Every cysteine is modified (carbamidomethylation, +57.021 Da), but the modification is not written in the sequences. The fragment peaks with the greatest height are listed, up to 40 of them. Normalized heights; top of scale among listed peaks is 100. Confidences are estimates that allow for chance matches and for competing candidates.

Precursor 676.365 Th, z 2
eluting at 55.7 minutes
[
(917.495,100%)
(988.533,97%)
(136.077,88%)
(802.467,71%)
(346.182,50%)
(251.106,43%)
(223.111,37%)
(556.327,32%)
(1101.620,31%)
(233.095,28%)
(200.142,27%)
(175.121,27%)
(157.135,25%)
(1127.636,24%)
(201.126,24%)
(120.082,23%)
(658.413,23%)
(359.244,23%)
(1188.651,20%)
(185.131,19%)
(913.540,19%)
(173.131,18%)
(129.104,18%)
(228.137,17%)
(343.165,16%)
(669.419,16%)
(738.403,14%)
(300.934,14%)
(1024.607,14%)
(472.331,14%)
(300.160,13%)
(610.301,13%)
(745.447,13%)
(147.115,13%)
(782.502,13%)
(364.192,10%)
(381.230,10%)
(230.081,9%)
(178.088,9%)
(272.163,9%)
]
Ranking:
1. YSLADGSWIAIR [0.99]
Modified residues: none | Chemical formula: C62H94N16O18 | Monoisotopic mass: 1350.6932 Da | Intensity explained: 72% | Backbone bonds with an ion: 10 of 11 | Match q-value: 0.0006 | Measured neutral mass: 1350.715 Da
Peak labels: {"175.121": "y1", "359.244": "y3", "472.331": "y4", "658.413": "y5", "745.447": "y6", "802.467": "y7", "917.495": "y8", "988.533": "y9", "1101.620": "y10", "1188.651": "y11", "251.106": "b2", "364.192": "b3", "233.095": "b2-H2O", "346.182": "b3-H2O", "223.111": "a2", "157.135": "int(LA-CO)", "173.131": "int(SL-CO)", "185.131": "int(LA)", "201.126": "int(SL)", "272.163": "int(SLA)", "300.160": "int(LAD)", "136.077": "immonium Y"}

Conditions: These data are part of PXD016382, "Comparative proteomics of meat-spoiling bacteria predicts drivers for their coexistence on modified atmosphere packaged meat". Recorded for this sample: material: bacterial cells; medium: meat simulation medium; time: exponential growth phase. Proteolysis: trypsin. Instrument: Q Exactive HF-X, HCD.